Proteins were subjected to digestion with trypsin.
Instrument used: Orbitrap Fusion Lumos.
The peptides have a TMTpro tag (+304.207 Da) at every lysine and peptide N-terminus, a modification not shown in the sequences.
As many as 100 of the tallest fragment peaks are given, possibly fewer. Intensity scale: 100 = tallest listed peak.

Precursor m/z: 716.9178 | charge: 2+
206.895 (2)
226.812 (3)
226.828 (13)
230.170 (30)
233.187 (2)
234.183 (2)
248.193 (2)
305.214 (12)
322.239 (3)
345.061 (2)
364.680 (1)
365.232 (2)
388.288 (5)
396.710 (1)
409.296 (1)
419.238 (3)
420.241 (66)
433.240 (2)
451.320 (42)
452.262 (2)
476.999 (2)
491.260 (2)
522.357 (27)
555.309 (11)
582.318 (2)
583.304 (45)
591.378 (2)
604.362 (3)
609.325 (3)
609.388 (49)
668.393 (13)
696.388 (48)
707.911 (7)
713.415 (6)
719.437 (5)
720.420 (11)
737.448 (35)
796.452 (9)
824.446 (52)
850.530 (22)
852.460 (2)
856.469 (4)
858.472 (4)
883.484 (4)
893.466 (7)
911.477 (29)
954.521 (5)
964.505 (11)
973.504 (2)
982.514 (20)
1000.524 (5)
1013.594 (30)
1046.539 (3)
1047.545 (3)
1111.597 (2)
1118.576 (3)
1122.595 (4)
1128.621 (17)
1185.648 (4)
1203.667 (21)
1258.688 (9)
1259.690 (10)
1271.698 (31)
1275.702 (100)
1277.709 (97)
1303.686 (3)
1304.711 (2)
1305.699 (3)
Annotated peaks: 451.32 -> y1; 522.36 -> y2; 609.39 -> y3; 737.45 -> y4; 850.53 -> y5; 1013.59 -> y6; 420.24 -> b1; 583.30 -> b2; 696.39 -> b3; 824.45 -> b4; 911.48 -> b5; 982.51 -> b6; 591.38 -> y3-H2O; 719.44 -> y4-H2O; 720.42 -> y4-NH3; 893.47 -> b5-H2O; 964.51 -> b6-H2O; 555.31 -> a2; 668.39 -> a3; 796.45 -> a4; 883.48 -> a5; 954.52 -> a6; 707.91 -> parent-H2O++; 305.21 -> whole tag
Proposed sequence: DYLQSAK [high]
Precursor error: -0.6 ppm | Matched intensity: 57% | Bonds covered: 6 of 6